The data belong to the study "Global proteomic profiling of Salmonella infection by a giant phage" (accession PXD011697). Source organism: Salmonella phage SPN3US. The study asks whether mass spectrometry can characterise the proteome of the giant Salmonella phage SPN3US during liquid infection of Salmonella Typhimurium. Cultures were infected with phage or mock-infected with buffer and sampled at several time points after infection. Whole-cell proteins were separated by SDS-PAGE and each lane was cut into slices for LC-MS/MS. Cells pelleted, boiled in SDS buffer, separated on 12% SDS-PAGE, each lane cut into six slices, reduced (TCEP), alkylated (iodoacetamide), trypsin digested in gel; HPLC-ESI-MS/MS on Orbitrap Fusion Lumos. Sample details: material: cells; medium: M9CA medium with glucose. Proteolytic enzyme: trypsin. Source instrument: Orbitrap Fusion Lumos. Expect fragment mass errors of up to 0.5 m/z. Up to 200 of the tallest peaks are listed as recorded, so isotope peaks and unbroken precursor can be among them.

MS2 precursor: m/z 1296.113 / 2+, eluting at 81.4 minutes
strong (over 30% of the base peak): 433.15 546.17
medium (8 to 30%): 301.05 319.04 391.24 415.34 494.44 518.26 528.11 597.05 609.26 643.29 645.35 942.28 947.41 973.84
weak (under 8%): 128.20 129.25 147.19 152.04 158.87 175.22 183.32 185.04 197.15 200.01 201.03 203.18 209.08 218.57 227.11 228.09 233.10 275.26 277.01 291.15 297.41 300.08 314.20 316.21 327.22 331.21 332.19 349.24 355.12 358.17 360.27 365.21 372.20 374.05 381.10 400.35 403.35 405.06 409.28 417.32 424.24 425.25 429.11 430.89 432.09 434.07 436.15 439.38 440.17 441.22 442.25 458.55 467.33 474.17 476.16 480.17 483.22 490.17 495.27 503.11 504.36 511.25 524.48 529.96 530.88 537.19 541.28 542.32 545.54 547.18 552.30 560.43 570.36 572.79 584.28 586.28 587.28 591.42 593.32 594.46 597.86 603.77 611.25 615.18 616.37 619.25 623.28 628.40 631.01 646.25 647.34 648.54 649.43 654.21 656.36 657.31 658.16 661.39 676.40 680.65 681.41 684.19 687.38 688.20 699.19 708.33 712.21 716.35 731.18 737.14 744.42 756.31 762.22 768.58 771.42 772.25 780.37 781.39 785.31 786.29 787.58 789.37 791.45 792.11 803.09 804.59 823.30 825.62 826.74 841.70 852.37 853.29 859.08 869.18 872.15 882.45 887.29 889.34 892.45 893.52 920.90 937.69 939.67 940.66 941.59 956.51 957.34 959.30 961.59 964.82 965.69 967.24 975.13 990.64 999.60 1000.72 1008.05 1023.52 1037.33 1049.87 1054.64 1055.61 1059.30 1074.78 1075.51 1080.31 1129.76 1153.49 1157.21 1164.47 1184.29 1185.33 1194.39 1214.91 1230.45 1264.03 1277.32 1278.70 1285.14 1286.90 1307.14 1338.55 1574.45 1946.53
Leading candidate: [Acetyl]-LYNIVPYGIDESGKIDYDEM[Oxidation]AK [probable, 90%]
Mods: acetylation on the N-terminus and oxidation on M20
Formula: C116H175N25O40S
Calculated monoisotopic mass: 2590.2149 Da
Cleavages seen: 9 of 21
Annotation:
201.03  y2-NH3
291.15  a2
301.05  b2-H2O
319.04  b2
365.21  y3
415.34  b3-H2O
433.15  b3
434.07  b3 M+1
476.16  y4-H2O
518.26  a4
528.11  b4-H2O
546.17  b4
547.18  b4 M+1
609.26  y5
645.35  b5
646.25  b5 M+1
772.25  y6
887.29  y7
973.84  y17++
1075.51  b9